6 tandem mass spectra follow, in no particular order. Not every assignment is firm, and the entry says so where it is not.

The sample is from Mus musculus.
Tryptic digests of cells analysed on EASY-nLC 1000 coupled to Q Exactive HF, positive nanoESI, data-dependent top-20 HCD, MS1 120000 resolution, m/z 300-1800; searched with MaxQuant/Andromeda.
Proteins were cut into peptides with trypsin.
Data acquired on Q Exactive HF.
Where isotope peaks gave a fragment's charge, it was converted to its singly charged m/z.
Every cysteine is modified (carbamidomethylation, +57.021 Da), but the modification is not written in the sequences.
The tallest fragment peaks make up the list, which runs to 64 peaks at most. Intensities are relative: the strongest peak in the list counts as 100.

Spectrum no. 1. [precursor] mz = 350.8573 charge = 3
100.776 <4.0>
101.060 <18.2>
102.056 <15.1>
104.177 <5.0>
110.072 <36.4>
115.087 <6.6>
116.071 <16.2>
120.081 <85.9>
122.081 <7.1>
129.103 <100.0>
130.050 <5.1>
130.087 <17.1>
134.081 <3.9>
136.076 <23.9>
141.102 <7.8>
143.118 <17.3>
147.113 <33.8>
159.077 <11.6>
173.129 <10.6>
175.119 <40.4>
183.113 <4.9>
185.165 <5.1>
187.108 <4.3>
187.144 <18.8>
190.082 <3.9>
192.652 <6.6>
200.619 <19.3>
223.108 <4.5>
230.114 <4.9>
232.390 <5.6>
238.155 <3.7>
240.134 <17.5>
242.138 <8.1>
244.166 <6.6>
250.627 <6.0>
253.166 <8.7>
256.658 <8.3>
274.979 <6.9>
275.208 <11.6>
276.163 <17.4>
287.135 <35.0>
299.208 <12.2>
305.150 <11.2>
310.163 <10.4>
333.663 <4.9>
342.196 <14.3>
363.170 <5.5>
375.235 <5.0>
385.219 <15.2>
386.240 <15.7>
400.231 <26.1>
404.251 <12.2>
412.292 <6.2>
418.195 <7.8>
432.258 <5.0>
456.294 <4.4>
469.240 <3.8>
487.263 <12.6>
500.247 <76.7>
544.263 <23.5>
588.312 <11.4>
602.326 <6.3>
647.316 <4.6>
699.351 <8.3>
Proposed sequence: LRDDFEKK (confidence 95%)
Explained intensity: 43%
Cleavages seen: 6 of 7
From protein: Thyroid hormone receptor-associated protein 3 (Thrap3, Q569Z6)
Location: 411-418
Order not fixed by the main ion series: R2-D3
Ion assignments:
100.776 <4.0> ?
101.060 <18.2> ?
102.056 <15.1> imm E
104.177 <5.0> ?
110.072 <36.4> ?
115.087 <6.6> ?
116.071 <16.2> ?
120.081 <85.9> imm F
122.081 <7.1> ?
129.103 <100.0> y1-H2O
130.050 <5.1> ?
130.087 <17.1> y1-NH3
134.081 <3.9> ?
136.076 <23.9> ?
141.102 <7.8> ?
143.118 <17.3> ?
147.113 <33.8> y1
159.077 <11.6> ?
173.129 <10.6> ?
175.119 <40.4> ?
183.113 <4.9> ?
185.165 <5.1> ?
187.108 <4.3> ?
187.144 <18.8> ?
190.082 <3.9> ?
192.652 <6.6> ?
200.619 <19.3> ?
223.108 <4.5> ?
230.114 <4.9> ?
232.390 <5.6> ?
238.155 <3.7> ?
240.134 <17.5> ?
242.138 <8.1> ?
244.166 <6.6> ?
250.627 <6.0> b4^2+
253.166 <8.7> b2-NH3
256.658 <8.3> ?
274.979 <6.9> ?
275.208 <11.6> y2
276.163 <17.4> y4^2+
287.135 <35.0> ?
299.208 <12.2> ?
305.150 <11.2> ?
310.163 <10.4> ?
333.663 <4.9> ?
342.196 <14.3> ?
363.170 <5.5> ?
375.235 <5.0> ?
385.219 <15.2> b3
386.240 <15.7> y3-H2O
400.231 <26.1> ?
404.251 <12.2> y3
412.292 <6.2> ?
418.195 <7.8> ?
432.258 <5.0> ?
456.294 <4.4> ?
469.240 <3.8> y7^2+
487.263 <12.6> ?
500.247 <76.7> b4
544.263 <23.5> ?
588.312 <11.4> ?
602.326 <6.3> ?
647.316 <4.6> b5
699.351 <8.3> ?

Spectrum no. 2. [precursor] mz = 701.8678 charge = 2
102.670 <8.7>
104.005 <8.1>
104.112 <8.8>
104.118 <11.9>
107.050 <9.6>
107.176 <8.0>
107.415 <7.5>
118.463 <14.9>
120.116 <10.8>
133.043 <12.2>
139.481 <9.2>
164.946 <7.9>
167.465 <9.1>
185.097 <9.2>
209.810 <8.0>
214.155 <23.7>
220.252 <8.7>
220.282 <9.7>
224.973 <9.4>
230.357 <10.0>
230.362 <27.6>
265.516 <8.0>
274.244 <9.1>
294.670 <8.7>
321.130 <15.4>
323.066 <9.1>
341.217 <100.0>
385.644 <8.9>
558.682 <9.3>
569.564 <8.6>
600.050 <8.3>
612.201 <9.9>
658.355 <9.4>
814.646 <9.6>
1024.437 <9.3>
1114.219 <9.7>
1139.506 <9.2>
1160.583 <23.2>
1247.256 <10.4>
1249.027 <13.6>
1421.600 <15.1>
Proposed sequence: no confident match

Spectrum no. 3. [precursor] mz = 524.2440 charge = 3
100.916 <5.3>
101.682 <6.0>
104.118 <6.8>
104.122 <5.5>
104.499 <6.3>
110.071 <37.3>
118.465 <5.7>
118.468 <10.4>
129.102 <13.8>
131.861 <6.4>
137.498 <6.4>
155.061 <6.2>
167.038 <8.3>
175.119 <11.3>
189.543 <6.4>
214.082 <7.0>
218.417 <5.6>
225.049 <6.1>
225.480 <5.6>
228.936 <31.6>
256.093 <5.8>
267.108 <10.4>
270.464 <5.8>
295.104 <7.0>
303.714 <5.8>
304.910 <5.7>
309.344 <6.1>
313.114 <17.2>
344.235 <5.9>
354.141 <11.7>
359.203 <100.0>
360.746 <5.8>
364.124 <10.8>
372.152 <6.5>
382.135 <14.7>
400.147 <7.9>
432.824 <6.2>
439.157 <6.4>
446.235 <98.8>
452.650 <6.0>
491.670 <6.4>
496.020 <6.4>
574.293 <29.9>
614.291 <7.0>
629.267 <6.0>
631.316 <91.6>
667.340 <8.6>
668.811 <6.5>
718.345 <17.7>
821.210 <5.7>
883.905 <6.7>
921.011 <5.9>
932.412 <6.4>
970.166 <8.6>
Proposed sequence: no peptide assigned

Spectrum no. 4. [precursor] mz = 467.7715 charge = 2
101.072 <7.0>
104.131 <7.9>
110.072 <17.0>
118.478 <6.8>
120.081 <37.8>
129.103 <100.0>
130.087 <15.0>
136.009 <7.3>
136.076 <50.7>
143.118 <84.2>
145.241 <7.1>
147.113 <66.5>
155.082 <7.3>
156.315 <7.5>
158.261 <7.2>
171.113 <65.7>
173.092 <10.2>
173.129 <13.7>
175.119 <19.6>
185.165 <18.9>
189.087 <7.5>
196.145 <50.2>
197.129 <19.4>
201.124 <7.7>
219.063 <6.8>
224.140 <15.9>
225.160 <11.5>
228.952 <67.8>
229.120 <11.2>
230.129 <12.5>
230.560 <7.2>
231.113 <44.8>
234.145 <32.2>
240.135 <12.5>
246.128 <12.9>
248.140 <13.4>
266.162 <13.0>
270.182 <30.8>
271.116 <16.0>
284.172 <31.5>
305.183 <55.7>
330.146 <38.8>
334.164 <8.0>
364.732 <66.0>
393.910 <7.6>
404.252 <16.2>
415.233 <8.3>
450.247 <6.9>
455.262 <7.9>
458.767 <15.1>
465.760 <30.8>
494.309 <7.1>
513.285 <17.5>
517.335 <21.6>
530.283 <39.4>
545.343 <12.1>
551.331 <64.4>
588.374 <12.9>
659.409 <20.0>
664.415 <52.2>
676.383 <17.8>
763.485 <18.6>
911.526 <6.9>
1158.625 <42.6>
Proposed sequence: QFAALVASK (confidence 99%)
Explained intensity: 30%
Cleavages seen: 7 of 8
From protein: 26S proteasome non-ATPase regulatory subunit 1 (Psmd1, Q3TXS7)
Location: 58-66
Order not fixed by the main ion series: Q1-F2
Ion assignments:
101.072 <7.0> a1
104.131 <7.9> ?
110.072 <17.0> ?
118.478 <6.8> ?
120.081 <37.8> imm F
129.103 <100.0> y1-H2O
130.087 <15.0> y1-NH3
136.009 <7.3> ?
136.076 <50.7> ?
143.118 <84.2> ?
145.241 <7.1> ?
147.113 <66.5> y1
155.082 <7.3> ?
156.315 <7.5> ?
158.261 <7.2> ?
171.113 <65.7> ?
173.092 <10.2> ?
173.129 <13.7> ?
175.119 <19.6> ?
185.165 <18.9> ?
189.087 <7.5> ?
196.145 <50.2> ?
197.129 <19.4> ?
201.124 <7.7> ?
219.063 <6.8> ?
224.140 <15.9> ?
225.160 <11.5> ?
228.952 <67.8> ?
229.120 <11.2> ?
230.129 <12.5> ?
230.560 <7.2> ?
231.113 <44.8> ?
234.145 <32.2> y2
240.135 <12.5> ?
246.128 <12.9> ?
248.140 <13.4> a2
266.162 <13.0> ?
270.182 <30.8> ?
271.116 <16.0> ?
284.172 <31.5> ?
305.183 <55.7> y3
330.146 <38.8> b3-NH3
334.164 <8.0> ?
364.732 <66.0> ?
393.910 <7.6> ?
404.252 <16.2> y4
415.233 <8.3> ?
450.247 <6.9> ?
455.262 <7.9> ?
458.767 <15.1> precursor-H2O^2+
465.760 <30.8> ?
494.309 <7.1> ?
513.285 <17.5> b5-H2O
517.335 <21.6> y5
530.283 <39.4> ?
545.343 <12.1> ?
551.331 <64.4> ?
588.374 <12.9> y6
659.409 <20.0> y7
664.415 <52.2> ?
676.383 <17.8> ?
763.485 <18.6> ?
911.526 <6.9> ?
1158.625 <42.6> ?

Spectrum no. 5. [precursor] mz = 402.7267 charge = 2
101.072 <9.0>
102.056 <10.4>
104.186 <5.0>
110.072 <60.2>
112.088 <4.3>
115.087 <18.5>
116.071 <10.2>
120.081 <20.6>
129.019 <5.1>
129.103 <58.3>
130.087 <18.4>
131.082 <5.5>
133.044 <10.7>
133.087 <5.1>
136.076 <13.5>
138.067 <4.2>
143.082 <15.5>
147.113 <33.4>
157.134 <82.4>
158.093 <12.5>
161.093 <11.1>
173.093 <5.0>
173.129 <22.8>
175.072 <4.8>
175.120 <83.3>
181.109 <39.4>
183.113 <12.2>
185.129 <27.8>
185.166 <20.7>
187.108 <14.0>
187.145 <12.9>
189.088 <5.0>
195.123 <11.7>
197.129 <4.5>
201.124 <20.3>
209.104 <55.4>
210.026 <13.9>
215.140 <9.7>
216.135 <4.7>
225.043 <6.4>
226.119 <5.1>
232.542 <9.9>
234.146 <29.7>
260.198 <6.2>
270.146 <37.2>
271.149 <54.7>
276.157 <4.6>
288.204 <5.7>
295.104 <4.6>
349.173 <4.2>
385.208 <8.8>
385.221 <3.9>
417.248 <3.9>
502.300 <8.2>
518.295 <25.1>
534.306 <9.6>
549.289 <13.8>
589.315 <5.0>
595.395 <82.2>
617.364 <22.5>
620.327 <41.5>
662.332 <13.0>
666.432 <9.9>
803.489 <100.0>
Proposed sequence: ALASIDSK (confidence 80%)
Ion assignments:
101.072 <9.0> ?
102.056 <10.4> ?
104.186 <5.0> ?
110.072 <60.2> ?
112.088 <4.3> ?
115.087 <18.5> ?
116.071 <10.2> ?
120.081 <20.6> ?
129.019 <5.1> ?
129.103 <58.3> y1-H2O
130.087 <18.4> y1-NH3
131.082 <5.5> ?
133.044 <10.7> ?
133.087 <5.1> ?
136.076 <13.5> ?
138.067 <4.2> ?
143.082 <15.5> ?
147.113 <33.4> y1
157.134 <82.4> a2
158.093 <12.5> ?
161.093 <11.1> ?
173.093 <5.0> ?
173.129 <22.8> ?
175.072 <4.8> ?
175.120 <83.3> ?
181.109 <39.4> ?
183.113 <12.2> ?
185.129 <27.8> b2
185.166 <20.7> ?
187.108 <14.0> ?
187.145 <12.9> ?
189.088 <5.0> ?
195.123 <11.7> ?
197.129 <4.5> ?
201.124 <20.3> ?
209.104 <55.4> ?
210.026 <13.9> ?
215.140 <9.7> ?
216.135 <4.7> y2-H2O
225.043 <6.4> ?
226.119 <5.1> ?
232.542 <9.9> ?
234.146 <29.7> y2
260.198 <6.2> ?
270.146 <37.2> ?
271.149 <54.7> ?
276.157 <4.6> ?
288.204 <5.7> ?
295.104 <4.6> ?
349.173 <4.2> y3
385.208 <8.8> ?
385.221 <3.9> ?
417.248 <3.9> ?
502.300 <8.2> ?
518.295 <25.1> ?
534.306 <9.6> ?
549.289 <13.8> y5
589.315 <5.0> ?
595.395 <82.2> ?
617.364 <22.5> ?
620.327 <41.5> y6
662.332 <13.0> ?
666.432 <9.9> ?
803.489 <100.0> ?

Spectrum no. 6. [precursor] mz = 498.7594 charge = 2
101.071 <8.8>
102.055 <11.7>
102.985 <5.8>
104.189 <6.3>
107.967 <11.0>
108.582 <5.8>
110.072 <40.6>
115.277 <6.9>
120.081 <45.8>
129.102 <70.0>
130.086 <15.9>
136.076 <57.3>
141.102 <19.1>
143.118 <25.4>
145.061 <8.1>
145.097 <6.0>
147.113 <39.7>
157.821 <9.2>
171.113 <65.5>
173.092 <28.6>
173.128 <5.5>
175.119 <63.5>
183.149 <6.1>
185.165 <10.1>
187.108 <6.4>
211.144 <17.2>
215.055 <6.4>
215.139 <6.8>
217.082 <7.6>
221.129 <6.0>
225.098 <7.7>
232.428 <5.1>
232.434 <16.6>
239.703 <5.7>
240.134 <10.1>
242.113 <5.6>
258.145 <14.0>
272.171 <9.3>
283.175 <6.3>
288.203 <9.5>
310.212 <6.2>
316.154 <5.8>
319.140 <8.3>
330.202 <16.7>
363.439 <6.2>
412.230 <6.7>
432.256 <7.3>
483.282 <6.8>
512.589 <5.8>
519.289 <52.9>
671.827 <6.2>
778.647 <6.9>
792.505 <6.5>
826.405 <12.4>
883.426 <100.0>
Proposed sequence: IGSGYSGTVR (confidence 90%)
Explained intensity: 43%
Cleavages seen: 6 of 9
From protein: E3 ubiquitin-protein ligase MYCBP2 (Mycbp2, Q7TPH6)
Location: 387-396
Order not fixed by the main ion series: G4-Y5, G7-V9
Ion assignments:
101.071 <8.8> ?
102.055 <11.7> ?
102.985 <5.8> ?
104.189 <6.3> ?
107.967 <11.0> ?
108.582 <5.8> ?
110.072 <40.6> ?
115.277 <6.9> ?
120.081 <45.8> ?
129.102 <70.0> ?
130.086 <15.9> ?
136.076 <57.3> imm Y
141.102 <19.1> ?
143.118 <25.4> a2
145.061 <8.1> int. GS
145.097 <6.0> ?
147.113 <39.7> ?
157.821 <9.2> ?
171.113 <65.5> b2
173.092 <28.6> ?
173.128 <5.5> ?
175.119 <63.5> y1
183.149 <6.1> ?
185.165 <10.1> ?
187.108 <6.4> ?
211.144 <17.2> ?
215.055 <6.4> ?
215.139 <6.8> ?
217.082 <7.6> ?
221.129 <6.0> ?
225.098 <7.7> ?
232.428 <5.1> ?
232.434 <16.6> ?
239.703 <5.7> ?
240.134 <10.1> b3-H2O
242.113 <5.6> ?
258.145 <14.0> b3
272.171 <9.3> ?
283.175 <6.3> ?
288.203 <9.5> ?
310.212 <6.2> ?
316.154 <5.8> ?
319.140 <8.3> ?
330.202 <16.7> ?
363.439 <6.2> ?
412.230 <6.7> ?
432.256 <7.3> y4
483.282 <6.8> ?
512.589 <5.8> ?
519.289 <52.9> y5
671.827 <6.2> ?
778.647 <6.9> ?
792.505 <6.5> ?
826.405 <12.4> y8
883.426 <100.0> y9